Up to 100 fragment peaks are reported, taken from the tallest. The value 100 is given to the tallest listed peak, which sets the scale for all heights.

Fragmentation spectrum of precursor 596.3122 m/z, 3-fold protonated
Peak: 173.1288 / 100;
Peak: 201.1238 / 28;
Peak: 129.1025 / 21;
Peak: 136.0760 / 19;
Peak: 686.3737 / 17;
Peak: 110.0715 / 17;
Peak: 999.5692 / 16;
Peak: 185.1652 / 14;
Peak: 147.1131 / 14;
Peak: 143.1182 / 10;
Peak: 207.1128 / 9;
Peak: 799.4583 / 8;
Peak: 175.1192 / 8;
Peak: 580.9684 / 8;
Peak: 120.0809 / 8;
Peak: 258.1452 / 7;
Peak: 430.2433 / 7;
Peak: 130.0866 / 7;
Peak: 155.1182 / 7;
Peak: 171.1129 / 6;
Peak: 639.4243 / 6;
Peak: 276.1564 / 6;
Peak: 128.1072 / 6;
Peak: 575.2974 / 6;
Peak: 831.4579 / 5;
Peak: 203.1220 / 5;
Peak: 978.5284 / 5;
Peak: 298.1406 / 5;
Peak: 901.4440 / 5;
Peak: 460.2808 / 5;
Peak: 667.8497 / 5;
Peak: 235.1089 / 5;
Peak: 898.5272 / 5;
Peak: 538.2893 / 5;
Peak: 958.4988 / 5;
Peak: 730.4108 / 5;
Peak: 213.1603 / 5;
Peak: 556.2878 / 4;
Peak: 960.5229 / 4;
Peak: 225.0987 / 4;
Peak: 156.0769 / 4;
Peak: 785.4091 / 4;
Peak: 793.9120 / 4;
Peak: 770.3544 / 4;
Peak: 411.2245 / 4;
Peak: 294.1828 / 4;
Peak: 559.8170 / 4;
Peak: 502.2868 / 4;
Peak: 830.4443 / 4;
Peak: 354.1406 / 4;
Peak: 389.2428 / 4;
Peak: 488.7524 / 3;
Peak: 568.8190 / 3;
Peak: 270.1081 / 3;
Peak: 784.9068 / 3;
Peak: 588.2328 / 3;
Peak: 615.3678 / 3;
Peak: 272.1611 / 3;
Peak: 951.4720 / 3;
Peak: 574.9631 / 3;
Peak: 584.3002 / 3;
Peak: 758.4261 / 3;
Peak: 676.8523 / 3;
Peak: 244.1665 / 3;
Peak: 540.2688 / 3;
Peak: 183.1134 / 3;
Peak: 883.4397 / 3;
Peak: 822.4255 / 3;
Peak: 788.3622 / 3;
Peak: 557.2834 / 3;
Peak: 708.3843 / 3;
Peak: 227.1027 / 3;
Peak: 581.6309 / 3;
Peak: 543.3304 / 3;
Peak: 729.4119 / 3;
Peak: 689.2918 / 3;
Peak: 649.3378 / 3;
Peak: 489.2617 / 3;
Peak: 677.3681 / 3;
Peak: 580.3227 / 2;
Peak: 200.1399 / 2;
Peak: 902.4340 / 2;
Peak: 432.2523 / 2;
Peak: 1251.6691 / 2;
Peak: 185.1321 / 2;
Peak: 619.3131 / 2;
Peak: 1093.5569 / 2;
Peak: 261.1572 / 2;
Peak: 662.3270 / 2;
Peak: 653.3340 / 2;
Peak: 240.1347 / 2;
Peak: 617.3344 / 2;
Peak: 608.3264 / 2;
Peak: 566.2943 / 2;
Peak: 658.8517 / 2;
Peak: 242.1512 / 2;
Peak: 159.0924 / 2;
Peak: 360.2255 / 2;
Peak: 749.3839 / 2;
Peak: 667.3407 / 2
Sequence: TVAYTN[+0.9840]HTVLPEALEK
How sure: 0.98
Alternatives: none close
Modified residues: deamidation on N6
Molecular formula: C80H127N19O27
Precursor mass error: -0.1 ppm
Intensity explained: 64%
Cleavages seen: 13 of 15
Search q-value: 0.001
Observed mass: 1785.915 Da
Residues the ladder does not order: T1-V2, P11-E12
Ions assigned: imm(H) (110.0715), y1-H2O (129.1025), y1-NH3 (130.0866), imm(Y) (136.0760), VA-CO internal (143.1182), y1 (147.1131), VA internal (171.1129), a2 (173.1288), b2-H2O (183.1134), VL-CO internal (185.1652), b2 (201.1238), AY-CO internal (207.1128), VL internal (213.1603), PE internal (227.1027), AY internal (235.1089), a3 (244.1665), y2-H2O (258.1452), b3 (272.1611), y2 (276.1564), PEA internal (298.1406), TN[+0.9840]H internal (354.1406), y3 (389.2428), LPEA internal (411.2245), y4 (460.2808), PEALE internal (540.2688), y10-H2O(2+) (559.8170), y10(2+) (568.8190), y11-H2O(2+) (617.3344), y12-H2O(2+) (667.8497), y12(2+) (676.8523), y6 (686.3737), y13-H2O(2+) (749.3839), b7-H2O (770.3544), y14-H2O(2+) (784.9068), y14-H2O(2+) M+1 (785.4091), b7 (788.3622), y14(2+) (793.9120), y7 (799.4583), y8 (898.5272), y9 (999.5692), y11 (1251.6691)

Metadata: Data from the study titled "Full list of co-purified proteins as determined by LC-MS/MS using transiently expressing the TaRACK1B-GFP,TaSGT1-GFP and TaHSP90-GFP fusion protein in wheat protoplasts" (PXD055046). Sample species: Triticum aestivum. Recorded for this sample: material: protoplasts; genotype: transient expression of TaSGT1-GFP; treatment: bait TaSGT1-GFP; time: 16 h after transfection; extract: immunoprecipitation eluate. Peptides were generated by digestion with trypsin. MS/MS fragmentation: HCD.